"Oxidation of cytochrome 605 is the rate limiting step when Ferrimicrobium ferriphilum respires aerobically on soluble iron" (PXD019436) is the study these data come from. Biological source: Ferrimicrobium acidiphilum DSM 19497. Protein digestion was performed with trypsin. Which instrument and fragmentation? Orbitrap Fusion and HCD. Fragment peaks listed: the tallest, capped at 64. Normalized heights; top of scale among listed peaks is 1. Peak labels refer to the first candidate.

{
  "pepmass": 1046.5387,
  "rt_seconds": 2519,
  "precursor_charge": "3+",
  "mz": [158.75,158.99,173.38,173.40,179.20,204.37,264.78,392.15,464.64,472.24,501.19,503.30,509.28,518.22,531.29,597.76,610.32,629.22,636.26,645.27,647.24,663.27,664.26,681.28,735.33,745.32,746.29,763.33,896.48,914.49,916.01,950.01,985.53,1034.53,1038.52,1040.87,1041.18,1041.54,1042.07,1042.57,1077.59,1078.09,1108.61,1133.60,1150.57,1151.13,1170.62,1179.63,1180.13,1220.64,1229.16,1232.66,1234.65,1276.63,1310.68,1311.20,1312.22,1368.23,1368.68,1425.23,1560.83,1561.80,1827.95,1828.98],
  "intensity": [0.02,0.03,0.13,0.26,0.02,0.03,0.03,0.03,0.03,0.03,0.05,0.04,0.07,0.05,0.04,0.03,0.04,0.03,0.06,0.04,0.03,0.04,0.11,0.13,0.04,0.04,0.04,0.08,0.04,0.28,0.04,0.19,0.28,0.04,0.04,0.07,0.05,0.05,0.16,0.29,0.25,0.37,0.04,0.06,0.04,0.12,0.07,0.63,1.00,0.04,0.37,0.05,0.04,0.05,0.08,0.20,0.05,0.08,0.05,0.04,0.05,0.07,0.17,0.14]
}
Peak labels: 392.15 -> int. NNY, 501.19 -> b5-17, 509.28 -> y4, 518.22 -> b5, 610.32 -> y5, 663.27 -> b6-18, 664.26 -> b6-17, 681.28 -> b6, 763.33 -> b7-17, 914.49 -> y17(2+), 950.01 -> y18(2+), 985.53 -> y19(2+), 1040.87 -> precursor-17(3+), 1042.07 -> y20(2+), 1042.57 -> y20(2+) isotope, 1077.59 -> y21(2+), 1078.09 -> y21(2+) isotope, 1133.60 -> y10, 1150.57 -> b11-18, 1151.13 -> y22(2+), 1170.62 -> y23-18(2+), 1179.63 -> y23(2+), 1180.13 -> y23(2+) isotope, 1220.64 -> y24-17(2+), 1229.16 -> y24(2+), 1232.66 -> y11, 1310.68 -> y25(2+), 1560.83 -> y14, 1827.95 -> y17
Peptide: STTNNYVGFALAAPAVAQEVHTALTTPQHK [90%]
Elemental formula: C139H217N39O44
Monoisotopic mass: 3136.5942 Da
Mass error: +0.0 ppm
Share of listed intensity explained: 72%
Backbone bonds with an ion: 14 of 29
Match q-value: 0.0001
Precursor neutral mass: 3136.594 Da
Order not shown by the fragments: S1-N5, P14-V16, A17-E19, H21-T25, P27-K30